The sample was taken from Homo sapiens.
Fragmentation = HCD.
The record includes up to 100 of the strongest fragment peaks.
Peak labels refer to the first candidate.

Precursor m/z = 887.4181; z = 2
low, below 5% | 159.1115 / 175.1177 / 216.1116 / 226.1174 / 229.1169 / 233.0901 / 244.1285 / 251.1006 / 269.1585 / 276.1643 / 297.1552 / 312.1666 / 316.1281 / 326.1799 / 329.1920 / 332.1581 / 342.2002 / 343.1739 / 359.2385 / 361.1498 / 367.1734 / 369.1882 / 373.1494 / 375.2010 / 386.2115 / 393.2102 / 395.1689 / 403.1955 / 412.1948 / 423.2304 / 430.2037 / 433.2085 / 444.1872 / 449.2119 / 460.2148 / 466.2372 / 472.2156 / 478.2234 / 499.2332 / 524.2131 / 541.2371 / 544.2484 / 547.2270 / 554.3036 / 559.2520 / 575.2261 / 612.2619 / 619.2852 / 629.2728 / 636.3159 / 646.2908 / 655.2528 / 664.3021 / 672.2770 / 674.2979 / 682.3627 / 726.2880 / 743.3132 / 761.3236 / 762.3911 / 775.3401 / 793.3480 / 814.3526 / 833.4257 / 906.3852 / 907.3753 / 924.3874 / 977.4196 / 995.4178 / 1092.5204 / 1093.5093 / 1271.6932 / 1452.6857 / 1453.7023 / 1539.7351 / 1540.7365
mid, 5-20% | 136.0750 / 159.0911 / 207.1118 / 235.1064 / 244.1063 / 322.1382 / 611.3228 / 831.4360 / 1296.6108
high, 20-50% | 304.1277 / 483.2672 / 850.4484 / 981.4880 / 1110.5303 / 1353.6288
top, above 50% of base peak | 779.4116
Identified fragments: Y immonium (136.0750) | W immonium (159.0911) | y1 (175.1177) | a2 (207.1118) | int GW-CO (216.1116) | int PAG (226.1174) | int YS-H2O (233.0901) | b2 (235.1064) | int GW (244.1063) | int SVG (244.1285) | int YS (251.1006) | int APAG (297.1552) | b3-H2O (304.1277) | y3-NH3 (312.1666) | int WE (316.1281) | b3 (322.1382) | y3 (329.1920) | int VGW (343.1739) | y4-NH3 (369.1882) | int GWE (373.1494) | y4 (386.2115) | b4-H2O (403.1955) | int SVGW (430.2037) | b5-H2O (460.2148) | y5-NH3 (466.2372) | int VGWE (472.2156) | b5 (478.2234) | y5 (483.2672) | y6 (554.3036) | y7 (611.3228) | b6-H2O (646.2908) | b6 (664.3021) | y8 (682.3627) | y9-NH3 (762.3911) | b7-H2O (775.3401) | y9 (779.4116) | b7 (793.3480) | y10-NH3 (833.4257) | y10 (850.4484) | b8-H2O (906.3852) | b8 (924.3874) | b9-H2O (977.4196) | y11 (981.4880) | b9 (995.4178) | y12-H2O (1092.5204) | y12-NH3 (1093.5093) | y12 (1110.5303) | y13 (1296.6108) | y14 (1353.6288) | y15 (1452.6857) | y16 (1539.7351) | y16 iso1 (1540.7365)
Candidates:
1. AYSVGWEMAPAGAPGPGR | secure, 99%
PTMs: none
Formula: C79H116N22O23S
Theoretical neutral mass: 1772.8304 Da
Bonds covered: 15 of 17
Protein match: Immunoglobulin superfamily member 8 (IGSF8, Q969P0)
Position in protein: 340-357